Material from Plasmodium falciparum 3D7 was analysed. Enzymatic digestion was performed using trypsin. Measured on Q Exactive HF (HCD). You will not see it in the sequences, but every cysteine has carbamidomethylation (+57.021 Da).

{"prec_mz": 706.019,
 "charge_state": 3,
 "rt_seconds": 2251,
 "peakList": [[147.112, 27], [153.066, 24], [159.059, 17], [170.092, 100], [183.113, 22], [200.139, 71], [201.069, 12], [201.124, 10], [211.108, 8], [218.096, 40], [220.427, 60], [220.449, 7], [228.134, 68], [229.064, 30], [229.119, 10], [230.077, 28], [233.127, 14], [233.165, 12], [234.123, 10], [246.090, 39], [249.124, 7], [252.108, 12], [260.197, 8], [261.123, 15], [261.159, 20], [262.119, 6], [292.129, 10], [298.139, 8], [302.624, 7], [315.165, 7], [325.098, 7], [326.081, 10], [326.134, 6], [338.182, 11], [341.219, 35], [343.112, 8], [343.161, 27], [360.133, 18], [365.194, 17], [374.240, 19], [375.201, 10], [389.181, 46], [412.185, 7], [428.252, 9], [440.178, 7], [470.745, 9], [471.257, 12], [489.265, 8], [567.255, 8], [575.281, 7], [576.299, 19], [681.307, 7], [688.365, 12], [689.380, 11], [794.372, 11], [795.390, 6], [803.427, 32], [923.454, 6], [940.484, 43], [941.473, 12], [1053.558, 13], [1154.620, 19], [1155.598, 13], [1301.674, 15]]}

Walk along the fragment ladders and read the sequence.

The precursor sits at m/z 706.019 with charge 3+, so the neutral mass is 2115.035 Da.

The y ladder begins at 19.018 (water plus a proton) and is read from the C-terminus:
y1 147.112: +128.094 = K
y2 260.197: +113.085 = L/I
y3 374.240: +114.043 = N
y4 489.265: +115.025 = D
y5 576.299: +87.034 = S
y6 689.380: +113.081 = L/I
y7 803.427: +114.047 = N
y8 940.484: +137.057 = H
y9 1053.558: +113.074 = L/I
y10 1154.620: +101.062 = T
y11 1301.674: +147.054 = F
MH+ minus the last y ion: 814.37 = a gap of unknown composition

Beginning at a proton (1.007), read the b ions from the N-terminus:
b2 246.090: +245.083 = perhaps M + N (order unknown)
b3 360.133: +114.043 = N

b 360.133 plus y 1301.674 differs from the neutral mass plus two protons by 455.24 = a gap of unknown composition

These steps get as far as <245.083>N<455.24>FTLHNLSDNLK, leaving the gaps open. L stands for leucine or isoleucine, which have the same mass.

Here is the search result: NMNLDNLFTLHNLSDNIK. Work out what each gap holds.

NM weighs 245.083, for the gap of 245.083.
LDNL weighs 455.238, for the gap of 455.24.
The peptide's calculated mass is 2115.042 Da.

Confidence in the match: very high, 99%
Assigned peaks: {"147.112": "y1", "218.096": "a2", "229.064": "b2-NH3", "246.090": "b2", "260.197": "y2", "315.165": "int. NLS", "343.112": "b3-NH3", "343.161": "int. NLD", "360.133": "b3", "365.194": "int. LHN", "374.240": "y3", "375.201": "int. NLF", "470.745": "y8++", "471.257": "y4-H2O", "489.265": "y4", "576.299": "y5", "689.380": "y6", "803.427": "y7", "923.454": "y8-NH3", "940.484": "y8", "1053.558": "y9", "1154.620": "y10", "1301.674": "y11"}